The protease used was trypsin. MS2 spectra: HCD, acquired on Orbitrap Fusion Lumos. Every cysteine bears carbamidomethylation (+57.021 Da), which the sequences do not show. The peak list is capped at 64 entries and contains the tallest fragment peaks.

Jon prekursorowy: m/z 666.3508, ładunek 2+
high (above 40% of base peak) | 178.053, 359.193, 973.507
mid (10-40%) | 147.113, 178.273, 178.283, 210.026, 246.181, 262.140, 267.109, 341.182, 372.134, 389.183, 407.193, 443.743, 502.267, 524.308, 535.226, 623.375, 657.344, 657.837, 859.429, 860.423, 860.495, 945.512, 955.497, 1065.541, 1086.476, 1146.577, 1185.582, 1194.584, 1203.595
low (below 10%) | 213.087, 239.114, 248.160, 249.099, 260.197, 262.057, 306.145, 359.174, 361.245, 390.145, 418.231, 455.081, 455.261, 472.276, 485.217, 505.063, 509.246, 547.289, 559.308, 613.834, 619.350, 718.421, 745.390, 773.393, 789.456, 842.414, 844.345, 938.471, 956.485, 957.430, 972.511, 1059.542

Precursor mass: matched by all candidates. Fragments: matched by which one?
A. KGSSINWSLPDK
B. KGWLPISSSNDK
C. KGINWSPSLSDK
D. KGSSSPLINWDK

KGSSINWSLPDK, option A.

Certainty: 99%
Peaks accounted for:
147.113	y1
213.087	int PD
262.140	y2
341.182	y3-H2O
359.193	y3
455.261	b5-H2O
472.276	y4
559.308	y5
657.344	parent-H2O(2+)
657.837	parent-NH3(2+)
745.390	y6
773.393	b7
842.414	b8-H2O
859.429	y7
860.423	b8
945.512	a9
955.497	b9-H2O
956.485	b9-NH3
972.511	y8
973.507	b9
1059.542	y9
1146.577	y10
1185.582	b11
1203.595	y11